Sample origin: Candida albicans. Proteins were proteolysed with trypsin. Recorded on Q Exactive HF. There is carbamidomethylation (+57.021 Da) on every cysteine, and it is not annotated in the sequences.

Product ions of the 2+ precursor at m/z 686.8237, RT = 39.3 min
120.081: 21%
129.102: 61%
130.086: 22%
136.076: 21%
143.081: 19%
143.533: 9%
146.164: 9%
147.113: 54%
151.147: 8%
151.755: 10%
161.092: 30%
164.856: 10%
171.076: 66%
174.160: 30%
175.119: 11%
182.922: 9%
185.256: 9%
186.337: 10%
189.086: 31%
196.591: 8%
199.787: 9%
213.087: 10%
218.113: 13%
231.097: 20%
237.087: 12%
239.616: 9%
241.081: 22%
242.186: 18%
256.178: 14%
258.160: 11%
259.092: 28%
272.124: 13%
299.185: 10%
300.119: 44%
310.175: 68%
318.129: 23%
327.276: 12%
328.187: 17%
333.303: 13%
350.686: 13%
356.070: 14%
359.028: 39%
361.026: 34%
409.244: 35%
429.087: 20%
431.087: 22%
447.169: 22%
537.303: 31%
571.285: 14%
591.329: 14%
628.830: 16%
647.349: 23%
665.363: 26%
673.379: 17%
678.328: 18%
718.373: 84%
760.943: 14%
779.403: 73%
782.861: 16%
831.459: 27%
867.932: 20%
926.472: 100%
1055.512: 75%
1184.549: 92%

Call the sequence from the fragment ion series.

At charge 2+, a precursor m/z of 686.8237 gives a neutral mass of 1371.633 Da.

y ladder, read from the C-terminal end, beginning with water plus a proton (19.018):
y1 147.113: +128.095 = K
y2 310.175: +163.062 = Y
y3 409.244: +99.069 = V
y4 537.303: +128.059 = Q
y5 665.363: +128.060 = Q
y6 779.403: +114.040 = N
y7 926.472: +147.069 = F
y8 1055.512: +129.040 = E
y9 1184.549: +129.037 = E
Whole peptide (MH+) minus the last y ion: 188.09 = a gap that fits S + T (order open)

Starting from a proton (1.007), the b series reads from the N-terminus:
b2 189.086: +188.079 = a gap that fits G + M, or S + T (order open)
b3 318.129: +129.043 = E
b4 447.169: +129.040 = E

Sequence with mass gaps: (188.079 Da)EEFNQQVYK.

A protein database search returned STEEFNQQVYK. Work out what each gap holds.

ST weighs 188.080, for the gap of 188.079.
Whole peptide: calculated 1371.631 Da, measured 1371.633.

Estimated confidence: near certain, 99%
Peaks accounted for: 120.081 F immonium | 129.102 y1-H2O | 130.086 y1-NH3 | 136.076 Y immonium | 147.113 y1 | 161.092 a2 | 171.076 b2-H2O | 189.086 b2 | 213.087 internal TE-H2O | 231.097 internal TE | 241.081 internal EE-H2O | 259.092 internal EE | 300.119 b3-H2O | 310.175 y2 | 318.129 b3 | 409.244 y3 | 447.169 b4 | 537.303 y4 | 665.363 y5 | 779.403 y6 | 926.472 y7 | 1055.512 y8 | 1184.549 y9